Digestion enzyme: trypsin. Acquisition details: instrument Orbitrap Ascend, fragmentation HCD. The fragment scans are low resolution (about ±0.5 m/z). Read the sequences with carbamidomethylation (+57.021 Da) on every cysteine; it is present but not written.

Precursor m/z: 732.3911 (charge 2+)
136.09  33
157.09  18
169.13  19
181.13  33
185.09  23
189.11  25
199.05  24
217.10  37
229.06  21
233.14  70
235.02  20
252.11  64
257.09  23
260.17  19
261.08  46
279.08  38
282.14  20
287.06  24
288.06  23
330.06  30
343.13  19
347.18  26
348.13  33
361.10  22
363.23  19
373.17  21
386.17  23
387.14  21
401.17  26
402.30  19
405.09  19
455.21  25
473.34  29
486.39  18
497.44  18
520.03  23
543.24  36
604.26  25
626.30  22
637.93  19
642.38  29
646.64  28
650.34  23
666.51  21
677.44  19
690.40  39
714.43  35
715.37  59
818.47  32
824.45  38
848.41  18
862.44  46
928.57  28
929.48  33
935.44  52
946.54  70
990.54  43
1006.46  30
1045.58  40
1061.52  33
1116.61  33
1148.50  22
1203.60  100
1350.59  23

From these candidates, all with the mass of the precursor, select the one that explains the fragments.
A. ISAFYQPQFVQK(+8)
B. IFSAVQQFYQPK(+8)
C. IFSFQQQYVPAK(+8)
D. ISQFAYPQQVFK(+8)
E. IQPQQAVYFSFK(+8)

(B)
Looking at matched b and y ions, we get 3 for A, 13 for B, 5 for C, 3 for D and 3 for E.

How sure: 0.99
Identified fragments: y10 at 1203.60 | a2 at 233.14 | y7 at 946.54 | y2 at 252.11 | b2 at 261.08 | y8 at 1045.58 | y5 at 690.40 | y4 at 543.24 | b3 at 348.13 | immonium Y at 136.09 | y9 at 1116.61 | y6 at 818.47 | b4-H2O at 401.17 | y11 at 1350.59 | y3-NH3 at 363.23